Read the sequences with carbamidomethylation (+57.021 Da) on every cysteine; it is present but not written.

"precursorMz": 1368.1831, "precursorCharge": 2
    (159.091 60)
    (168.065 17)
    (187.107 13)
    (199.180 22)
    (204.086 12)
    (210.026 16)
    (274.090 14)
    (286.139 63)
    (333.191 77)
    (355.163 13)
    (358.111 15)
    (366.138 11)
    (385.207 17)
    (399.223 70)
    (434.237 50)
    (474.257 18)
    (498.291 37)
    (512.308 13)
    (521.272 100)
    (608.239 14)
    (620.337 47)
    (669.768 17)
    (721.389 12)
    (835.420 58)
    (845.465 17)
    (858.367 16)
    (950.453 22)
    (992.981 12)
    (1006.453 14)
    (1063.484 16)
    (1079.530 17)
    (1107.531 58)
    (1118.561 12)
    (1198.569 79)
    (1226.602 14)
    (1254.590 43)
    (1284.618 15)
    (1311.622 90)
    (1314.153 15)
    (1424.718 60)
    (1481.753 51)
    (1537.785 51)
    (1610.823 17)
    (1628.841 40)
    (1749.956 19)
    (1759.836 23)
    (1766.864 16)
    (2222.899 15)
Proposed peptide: ILGDLVEDDHFGLITFDNTVSTWK
Match confidence: high, 99%
PTMs: none
Molecular formula: C125H187N29O40
Calculated monoisotopic mass: 2734.3490 Da
Mass error: +1.0 ppm
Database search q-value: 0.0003
Species: Salmo salar
Order taken from the database: I1-G3, V6-H10, T15-F16, W23-K24
Matched peaks:
  333.191 y2
  434.237 y3
  521.272 y4
  620.337 y5
  721.389 y6
  835.420 y7
  950.453 y8
  1198.569 y10
  1481.753 y13
  1628.841 y14
  1226.602 y21^2
  399.223 b4
  512.308 b5
  1107.531 b10
  1254.590 b11
  1311.622 b12
  1424.718 b13
  1537.785 b14
  1079.530 y9-H2O
  1610.823 y14-H2O
  199.180 a2
  187.107 int. VS
  286.139 int. LGD
  385.207 int. GDLV
  159.091 immonium W

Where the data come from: The sample material stems from Salmo salar. The sample: material: blood plasma. enzyme=trypsin. Acquisition was done on Q Exactive.